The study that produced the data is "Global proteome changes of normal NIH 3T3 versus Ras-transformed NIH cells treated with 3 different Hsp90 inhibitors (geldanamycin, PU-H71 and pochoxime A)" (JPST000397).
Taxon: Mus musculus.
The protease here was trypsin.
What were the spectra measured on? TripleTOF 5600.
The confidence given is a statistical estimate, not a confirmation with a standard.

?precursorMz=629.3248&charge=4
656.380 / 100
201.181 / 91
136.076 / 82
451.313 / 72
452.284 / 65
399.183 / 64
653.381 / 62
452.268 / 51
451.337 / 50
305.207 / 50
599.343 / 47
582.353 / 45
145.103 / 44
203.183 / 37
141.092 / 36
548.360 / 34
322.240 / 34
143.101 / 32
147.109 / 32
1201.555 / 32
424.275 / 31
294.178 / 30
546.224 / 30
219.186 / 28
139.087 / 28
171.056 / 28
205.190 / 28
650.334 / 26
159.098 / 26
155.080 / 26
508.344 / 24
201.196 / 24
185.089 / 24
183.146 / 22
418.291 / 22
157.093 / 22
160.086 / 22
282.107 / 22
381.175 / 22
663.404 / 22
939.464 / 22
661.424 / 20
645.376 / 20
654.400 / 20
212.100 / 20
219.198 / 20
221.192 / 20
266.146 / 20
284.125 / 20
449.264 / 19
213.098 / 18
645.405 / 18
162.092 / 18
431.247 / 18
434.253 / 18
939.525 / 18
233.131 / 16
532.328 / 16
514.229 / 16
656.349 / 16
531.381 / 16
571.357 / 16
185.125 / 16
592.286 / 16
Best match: [+304.2054]-FFGPGEFDPSVDVYAMK[+304.2054] 90%
PTMs: an iTRAQ 8-plex tag on the N-terminus and an iTRAQ 8-plex tag on K17 | Calculated monoisotopic mass: 2513.2762 Da | Share of listed intensity explained: 16% | Bonds covered: 3 of 16 | Observed mass: 2513.270 Da
Fragment matches:
656.380 / 100 none
201.181 / 91 none
136.076 / 82 Imm-Y
451.313 / 72 y1
452.284 / 65 none
399.183 / 64 internal DPSV
653.381 / 62 none
452.268 / 51 none
451.337 / 50 none
305.207 / 50 none
599.343 / 47 b2
582.353 / 45 y2
145.103 / 44 none
203.183 / 37 none
141.092 / 36 none
548.360 / 34 none
322.240 / 34 none
143.101 / 32 none
147.109 / 32 none
1201.555 / 32 none
424.275 / 31 none
294.178 / 30 none
546.224 / 30 none
219.186 / 28 none
139.087 / 28 none
171.056 / 28 none
205.190 / 28 none
650.334 / 26 none
159.098 / 26 none
155.080 / 26 none
508.344 / 24 none
201.196 / 24 none
185.089 / 24 none
183.146 / 22 none
418.291 / 22 none
157.093 / 22 none
160.086 / 22 none
282.107 / 22 none
381.175 / 22 none
663.404 / 22 none
939.464 / 22 none
661.424 / 20 none
645.376 / 20 none
654.400 / 20 none
212.100 / 20 internal GPG
219.198 / 20 none
221.192 / 20 none
266.146 / 20 none
284.125 / 20 none
449.264 / 19 none
213.098 / 18 none
645.405 / 18 none
162.092 / 18 none
431.247 / 18 none
434.253 / 18 none
939.525 / 18 none
233.131 / 16 none
532.328 / 16 none
514.229 / 16 none
656.349 / 16 none
531.381 / 16 none
571.357 / 16 none
185.125 / 16 none
592.286 / 16 none